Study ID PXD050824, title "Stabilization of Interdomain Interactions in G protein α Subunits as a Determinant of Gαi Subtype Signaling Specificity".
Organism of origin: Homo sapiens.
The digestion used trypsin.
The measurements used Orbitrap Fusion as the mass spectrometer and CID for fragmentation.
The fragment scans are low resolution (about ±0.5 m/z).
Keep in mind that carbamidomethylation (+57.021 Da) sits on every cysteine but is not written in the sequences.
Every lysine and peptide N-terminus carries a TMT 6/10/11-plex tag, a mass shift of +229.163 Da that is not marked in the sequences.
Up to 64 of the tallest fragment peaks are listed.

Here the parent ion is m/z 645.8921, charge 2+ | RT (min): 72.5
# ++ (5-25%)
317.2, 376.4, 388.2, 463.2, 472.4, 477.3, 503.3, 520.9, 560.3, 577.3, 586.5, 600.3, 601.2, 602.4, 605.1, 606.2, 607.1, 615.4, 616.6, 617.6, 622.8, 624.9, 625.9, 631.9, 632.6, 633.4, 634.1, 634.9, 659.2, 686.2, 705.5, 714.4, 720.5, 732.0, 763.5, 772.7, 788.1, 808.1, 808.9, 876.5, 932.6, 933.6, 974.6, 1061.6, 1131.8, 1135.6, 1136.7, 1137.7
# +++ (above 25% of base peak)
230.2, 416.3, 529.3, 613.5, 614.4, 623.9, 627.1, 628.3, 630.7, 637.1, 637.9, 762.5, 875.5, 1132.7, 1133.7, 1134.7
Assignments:
376.4: y1
577.3: y3
705.5: y4
762.5: y5
875.5: y6
974.6: y7
317.2: b1
416.3: b2
529.3: b3
586.5: b4
714.4: b5
560.3: y3-NH3
637.1: precursor-H2O²⁺
763.5: y5+i
876.5: y6+i
Call: SVLGQNSK
Est. probability: 99%
PTMs: only the fixed ones | Precursor error: -1.0 ppm | Share of listed intensity explained: 29% | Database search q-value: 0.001 | Species: Homo sapiens | Residues whose order the peaks leave open: N6-S7